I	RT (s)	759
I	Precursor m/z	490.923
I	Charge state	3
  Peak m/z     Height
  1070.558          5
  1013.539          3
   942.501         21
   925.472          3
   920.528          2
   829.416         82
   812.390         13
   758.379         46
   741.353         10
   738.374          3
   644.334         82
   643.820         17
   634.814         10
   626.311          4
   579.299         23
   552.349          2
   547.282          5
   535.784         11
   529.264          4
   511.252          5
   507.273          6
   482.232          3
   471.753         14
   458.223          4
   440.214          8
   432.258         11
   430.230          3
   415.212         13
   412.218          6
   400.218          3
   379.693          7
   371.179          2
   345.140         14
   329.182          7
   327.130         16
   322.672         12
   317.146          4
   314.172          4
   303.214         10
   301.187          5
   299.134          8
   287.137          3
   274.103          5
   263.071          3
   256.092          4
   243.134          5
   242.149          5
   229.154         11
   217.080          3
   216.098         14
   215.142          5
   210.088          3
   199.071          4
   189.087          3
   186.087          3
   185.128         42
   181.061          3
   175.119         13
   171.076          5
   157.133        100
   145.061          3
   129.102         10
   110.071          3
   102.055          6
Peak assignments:
y1 +R: 175.119
y2 +K: 303.214
y3 +E: 432.258
y4 +D: 547.282
y5 +P: 644.334
y5 2+: 322.672
y6 +N: 758.379
y6 2+: 379.693
y7 +A: 829.416
y7 2+: 415.212
y8 +I: 942.501
y8 2+: 471.753
y9 +A: 1013.539
y9 2+: 507.273
y10 +G: 1070.558
y10 2+: 535.784
y11 2+ +S: 579.299
y12 2+ +E: 643.820
b2 +AL: 185.128
b3 +E: 314.172
b5 +SG: 458.223
b6 +A: 529.264
y6-NH3: 741.353
y6-NH3 2+: 371.179
y7-NH3: 812.390
y8-NH3: 925.472
y12-H2O 2+: 634.814
b5-H2O: 440.214
b6-H2O: 511.252
a2: 157.133
a5: 430.230
internal SG: 145.061
internal AN: 186.087
internal ES-CO: 189.087
internal ES-H2O: 199.071
internal SGA: 216.098
internal ES: 217.080
internal GAI: 242.149
internal LE: 243.134
internal ESG-H2O: 256.092
internal ESG: 274.103
internal NPD: 327.130
internal SGAI: 329.182
internal ESGA: 345.140
Imm-E: 102.055
Suggested sequence: ALESGAIANPDEKR
Confidence: almost certain, 99%
Modified residues: none; Formula: C61H103N19O23; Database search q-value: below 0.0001; Protein match: Glucose-6-phosphate isomerase (pgi, B2UNS2); Protein positions: 49-62

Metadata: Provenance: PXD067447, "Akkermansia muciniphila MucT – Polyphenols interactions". The sample derives from Akkermansia muciniphila ATCC BAA-835. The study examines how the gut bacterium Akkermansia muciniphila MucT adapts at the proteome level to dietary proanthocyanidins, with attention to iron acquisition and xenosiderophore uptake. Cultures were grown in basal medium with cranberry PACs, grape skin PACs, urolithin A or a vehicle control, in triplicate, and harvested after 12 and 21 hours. Conditions of this sample: strain: MucT (ATCC BAA-835); material: cells; medium: basal medium; treatment: vehicle control; time: 12 h. Protein cleavage by trypsin. MS2 spectra: HCD, acquired on Orbitrap Exploris 480.